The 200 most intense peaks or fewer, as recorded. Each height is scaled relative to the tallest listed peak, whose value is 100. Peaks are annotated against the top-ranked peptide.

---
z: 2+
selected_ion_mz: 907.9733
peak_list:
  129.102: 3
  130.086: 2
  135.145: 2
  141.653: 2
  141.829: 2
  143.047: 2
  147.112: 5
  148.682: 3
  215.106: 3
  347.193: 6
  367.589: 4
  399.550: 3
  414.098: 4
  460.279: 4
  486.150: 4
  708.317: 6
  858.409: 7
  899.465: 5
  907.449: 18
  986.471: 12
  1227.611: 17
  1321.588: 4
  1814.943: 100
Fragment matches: y1 147.112 | y3 347.193 | y4 460.279 | b7 858.409 | b8 986.471 | b10 1227.611 | y1-H2O 129.102 | y1-NH3 130.086 | p-NH3^2 899.465 | p 1814.943
Peptide call: SLREGWEQLQQLAEK [90%]
PTMs: none
Calculated monoisotopic mass: 1813.9323 Da
Share of listed intensity explained: 73%
Bonds covered: 6 of 14
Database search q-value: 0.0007
Observed mass: 1813.932 Da
Stretches of unproven order: S1-E7, L9-Q10, A13-E14

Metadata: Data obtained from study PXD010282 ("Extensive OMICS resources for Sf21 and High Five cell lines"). The study covers Spodoptera frugiperda and Trichoplusia ni. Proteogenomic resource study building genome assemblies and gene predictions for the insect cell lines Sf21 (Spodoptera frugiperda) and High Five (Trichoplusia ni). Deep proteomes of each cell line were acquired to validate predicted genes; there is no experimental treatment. The sample: strain: High Five; material: cells; extract: tryptic peptides, high pH reversed-phase prefractionated; method: MaxQuant Andromeda peak list, HCD FTMS. enzyme=trypsin. The peak lists were processed by MaxQuant, which moves fragments of known charge to their 1+ m/z.